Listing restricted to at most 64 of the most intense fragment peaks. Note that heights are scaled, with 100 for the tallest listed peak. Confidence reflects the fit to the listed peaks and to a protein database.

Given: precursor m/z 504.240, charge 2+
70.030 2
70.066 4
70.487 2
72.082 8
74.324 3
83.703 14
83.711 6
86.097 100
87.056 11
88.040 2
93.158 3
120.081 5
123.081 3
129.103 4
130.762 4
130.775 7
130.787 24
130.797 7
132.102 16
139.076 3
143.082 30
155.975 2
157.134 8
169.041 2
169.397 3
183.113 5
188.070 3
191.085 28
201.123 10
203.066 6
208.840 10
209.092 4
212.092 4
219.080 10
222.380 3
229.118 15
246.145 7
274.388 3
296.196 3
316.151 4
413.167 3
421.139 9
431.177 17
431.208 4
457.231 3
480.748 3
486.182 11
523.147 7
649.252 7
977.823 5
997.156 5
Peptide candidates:
#1 SMSDIDLNL | 99%
Molecular formula: C41H70N10O17S
Calculated monoisotopic mass: 1006.4641 Da
Bonds covered: 5 of 8
Source protein: Neuroblast differentiation-associated protein AHNAK (AHNAK, Q09666)
Residues: 4520-4528
Interpreted peaks:
70.030 2 none
70.066 4 none
70.487 2 none
72.082 8 none
74.324 3 none
83.703 14 none
83.711 6 none
86.097 100 imm L/I
87.056 11 imm N
88.040 2 imm D
93.158 3 none
120.081 5 none
123.081 3 none
129.103 4 none
130.762 4 none
130.775 7 none
130.787 24 none
130.797 7 none
132.102 16 y1
139.076 3 none
143.082 30 none
155.975 2 none
157.134 8 none
169.041 2 none
169.397 3 none
183.113 5 none
188.070 3 none
191.085 28 a2
201.123 10 none
203.066 6 internal SD
208.840 10 none
209.092 4 none
212.092 4 none
219.080 10 b2
222.380 3 none
229.118 15 y2-NH3
246.145 7 y2
274.388 3 none
296.196 3 none
316.151 4 internal SDI
413.167 3 none
421.139 9 b4
431.177 17 internal SDID
431.208 4 none
457.231 3 y4-NH3
480.748 3 none
486.182 11 none
523.147 7 none
649.252 7 b6
977.823 5 none
997.156 5 none

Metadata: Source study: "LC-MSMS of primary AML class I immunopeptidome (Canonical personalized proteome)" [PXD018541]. Sampled organism(s): Homo sapiens. Sample details: material: leukemic blasts; clinical group: acute myeloid leukemia; extract: MHC class I peptides. Peptides analyzed as is, no protease digest. The mass spectrometer was Q Exactive HF.